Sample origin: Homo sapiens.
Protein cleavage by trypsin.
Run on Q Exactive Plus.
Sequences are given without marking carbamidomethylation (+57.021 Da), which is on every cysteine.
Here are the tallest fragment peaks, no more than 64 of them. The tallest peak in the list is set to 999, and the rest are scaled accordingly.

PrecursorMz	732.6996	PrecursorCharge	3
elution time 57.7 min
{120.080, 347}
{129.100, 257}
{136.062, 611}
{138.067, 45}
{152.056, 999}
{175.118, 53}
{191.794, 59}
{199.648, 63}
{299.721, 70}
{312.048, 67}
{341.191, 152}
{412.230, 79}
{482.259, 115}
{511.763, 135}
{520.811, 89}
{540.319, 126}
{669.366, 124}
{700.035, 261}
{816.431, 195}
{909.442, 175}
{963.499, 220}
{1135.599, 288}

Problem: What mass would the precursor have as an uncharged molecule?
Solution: The expression (m/z − 1.00728) × 3 evaluates to 2195.077 Da.

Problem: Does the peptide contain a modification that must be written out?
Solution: Yes. What should be reported: phosphorylation on S17.

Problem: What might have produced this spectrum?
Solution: SRPPLQDDLLFFEKAPS[Phospho]R
ID confidence: very high, 99%

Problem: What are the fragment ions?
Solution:
175.118 y1
341.191 b3
909.442 b8
511.763 b9++
1135.599 b10
412.230 y4-H3PO4
540.319 y5-H3PO4
669.366 y6-H3PO4
816.431 y7-H3PO4
963.499 y8-H3PO4
482.259 y8-H3PO4++
700.035 precursor-H3PO4+++
120.080 Imm-F

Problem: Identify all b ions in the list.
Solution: b3, b8, b9 and b10.

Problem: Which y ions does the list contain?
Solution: y1.

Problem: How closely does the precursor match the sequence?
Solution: The expected m/z is 732.6998, making the error -0.3 ppm.